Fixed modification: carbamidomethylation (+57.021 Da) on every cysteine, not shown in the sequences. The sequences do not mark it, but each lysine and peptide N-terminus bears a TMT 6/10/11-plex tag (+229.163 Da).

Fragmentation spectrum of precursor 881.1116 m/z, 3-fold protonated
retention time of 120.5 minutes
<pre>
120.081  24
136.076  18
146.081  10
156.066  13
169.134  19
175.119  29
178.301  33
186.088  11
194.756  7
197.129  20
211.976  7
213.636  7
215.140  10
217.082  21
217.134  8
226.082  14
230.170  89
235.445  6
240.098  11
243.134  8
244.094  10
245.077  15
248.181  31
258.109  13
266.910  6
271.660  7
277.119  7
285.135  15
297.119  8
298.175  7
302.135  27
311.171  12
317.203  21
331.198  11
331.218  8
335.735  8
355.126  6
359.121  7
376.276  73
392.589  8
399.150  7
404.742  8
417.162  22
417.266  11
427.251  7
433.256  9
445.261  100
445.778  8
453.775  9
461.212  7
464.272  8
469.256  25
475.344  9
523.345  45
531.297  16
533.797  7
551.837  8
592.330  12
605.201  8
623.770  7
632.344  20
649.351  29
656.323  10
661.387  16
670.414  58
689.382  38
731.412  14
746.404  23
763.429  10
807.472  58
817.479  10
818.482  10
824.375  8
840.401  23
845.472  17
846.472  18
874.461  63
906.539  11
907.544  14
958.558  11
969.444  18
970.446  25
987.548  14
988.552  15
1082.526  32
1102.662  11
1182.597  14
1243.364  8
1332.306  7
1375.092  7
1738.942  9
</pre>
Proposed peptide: SQPFGQLTDEQVIENAGEFFR
P(correct): 0.99
Alternatives: nothing close
Modified residues: only the fixed ones | Chemical formula: C115[13C]4H178N29[15N]O38 | Matched intensity: 36% | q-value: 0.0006 | Protein's organism: Mus musculus | Stretches of unproven order: P3-F4, T8-V12, N15-E18
Ion assignments: imm F = 120.081, y1+ = 175.119, whole tag = 230.170, internal-AGE-H2O = 240.098, internal-AGE = 258.109, b1+ = 317.203, a2+ = 417.266, b2-H2O+ = 427.251, b2+ = 445.261, y3+ = 469.256, a4+ = 661.387, b4+ = 689.382, b5+ = 746.404, y7+ = 840.401, a6+ = 846.472, b6+ = 874.461, y8+ = 969.444, b7+ = 987.548, b7+ M+1 = 988.552, y9+ = 1082.526

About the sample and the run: The material is from Mus musculus. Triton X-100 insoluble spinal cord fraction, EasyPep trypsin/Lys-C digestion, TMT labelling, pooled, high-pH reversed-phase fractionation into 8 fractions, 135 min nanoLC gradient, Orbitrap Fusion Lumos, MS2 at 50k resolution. Recorded for this sample: material: spinal cord, Triton X-100 insoluble fraction; extract: 0.5% Triton X-100 insoluble fraction. Peptides were produced with trypsin as the protease. Analysis was carried out on Orbitrap Fusion Lumos.